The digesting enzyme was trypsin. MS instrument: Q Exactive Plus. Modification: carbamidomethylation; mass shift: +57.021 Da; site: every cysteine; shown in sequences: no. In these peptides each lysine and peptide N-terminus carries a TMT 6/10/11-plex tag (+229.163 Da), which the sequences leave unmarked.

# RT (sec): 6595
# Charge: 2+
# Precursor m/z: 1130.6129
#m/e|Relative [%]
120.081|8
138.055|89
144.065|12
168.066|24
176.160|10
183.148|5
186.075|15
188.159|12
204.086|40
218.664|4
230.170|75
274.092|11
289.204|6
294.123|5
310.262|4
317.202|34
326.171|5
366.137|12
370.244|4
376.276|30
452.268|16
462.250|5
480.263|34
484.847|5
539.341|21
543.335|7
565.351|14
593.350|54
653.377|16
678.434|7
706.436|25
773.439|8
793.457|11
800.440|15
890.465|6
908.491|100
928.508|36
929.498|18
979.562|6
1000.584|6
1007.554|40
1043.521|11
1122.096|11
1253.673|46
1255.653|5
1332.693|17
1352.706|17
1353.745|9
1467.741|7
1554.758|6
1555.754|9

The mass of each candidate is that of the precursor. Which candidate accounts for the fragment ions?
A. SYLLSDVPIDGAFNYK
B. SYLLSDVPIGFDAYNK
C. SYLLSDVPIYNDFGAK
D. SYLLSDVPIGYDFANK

Choice A (SYLLSDVPIDGAFNYK). Matched b and y ions stand at 15 for A, 12 for B, 11 for C and 11 for D.

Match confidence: near certain
Peaks accounted for:
imm. F 120.081
tag ion 230.170
a_1 289.204
b_1 317.202
int PID 326.171
y_1 376.276
a_2 452.268
b_2-H2O 462.250
b_2 480.263
y_2 539.341
a_3 565.351
b_3 593.350
y_3 653.377
a_4 678.434
b_4 706.436
b_5 793.457
y_4 800.440
b_6-H2O 890.465
b_6 908.491
y_6 928.508
a_7 979.562
b_7 1007.554
y_7 1043.521
prec-NH3++ 1122.096
y_9 1253.673
y_11 1467.741